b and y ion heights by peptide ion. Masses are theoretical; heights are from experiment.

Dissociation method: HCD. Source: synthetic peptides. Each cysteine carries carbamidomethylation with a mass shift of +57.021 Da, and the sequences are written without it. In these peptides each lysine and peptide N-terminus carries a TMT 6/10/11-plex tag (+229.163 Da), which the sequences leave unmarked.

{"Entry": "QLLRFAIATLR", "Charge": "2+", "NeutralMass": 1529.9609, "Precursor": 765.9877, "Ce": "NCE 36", "msms": {"175.119": [100, "y1"], "287.190": [7, "y5^2"], "288.203": [23, "y2"], "358.229": [25, "b1"], "460.288": [4, "y4"], "471.313": [16, "b2"], "536.347": [7, "b7^2"], "571.866": [13, "b8^2"], "573.372": [5, "y5"], "584.397": [7, "b3"], "587.377": [4, "y10^2"], "622.390": [26, "b9^2"], "644.409": [6, "y6"], "678.932": [22, "b10^2"], "740.498": [5, "b4"], "791.477": [19, "y7"], "958.604": [4, "b6"], "1071.688": [8, "b7"], "1142.725": [8, "b8"], "1243.772": [12, "b9"], "1356.856": [34, "b10"]}}

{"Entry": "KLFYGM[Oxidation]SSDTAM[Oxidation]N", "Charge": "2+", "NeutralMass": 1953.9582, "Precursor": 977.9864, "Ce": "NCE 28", "msms": {"133.061": [2, "y1"], "280.096": [41, "y2"], "351.133": [12, "y3"], "452.181": [8, "y4"], "567.208": [4, "y5"], "587.428": [19, "b1"], "607.854": [4, "b6^2"], "651.370": [6, "b7^2"], "654.240": [3, "y6"], "694.886": [6, "b8^2"], "700.512": [13, "b2"], "741.272": [3, "y7"], "752.400": [74, "b9^2"], "802.923": [52, "b10^2"], "838.442": [100, "b11^2"], "847.581": [20, "b3"], "911.960": [81, "b12^2"], "1010.644": [18, "b4"], "1067.665": [7, "b5"], "1108.392": [4, "y10"], "1214.701": [4, "b6"], "1301.733": [3, "b7"], "1388.765": [4, "b8"], "1503.792": [9, "b9"], "1604.839": [4, "b10"], "1675.877": [5, "b11"]}}

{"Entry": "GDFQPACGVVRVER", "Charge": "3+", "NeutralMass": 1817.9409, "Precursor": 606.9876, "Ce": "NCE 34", "msms": {"175.119": [66, "y1"], "280.169": [2, "y4^2"], "287.192": [5, "b1"], "304.162": [5, "y2"], "329.703": [3, "y5^2"], "379.238": [2, "y6^2"], "402.219": [60, "b2"], "403.230": [17, "y3"], "407.748": [8, "y7^2"], "487.764": [6, "y8^2"], "549.287": [42, "b3"], "571.809": [42, "y10^2"], "635.838": [4, "y11^2"], "658.399": [5, "y5"], "677.346": [100, "b4"], "708.866": [9, "b11^2"], "709.372": [71, "y12^2"], "758.401": [6, "b12^2"], "766.886": [4, "y13^2"], "814.489": [5, "y7"], "822.922": [46, "b13^2"], "845.435": [13, "b6"], "974.520": [4, "y8"], "1005.466": [1, "b7"], "1062.488": [3, "b8"], "1142.610": [5, "y10"]}}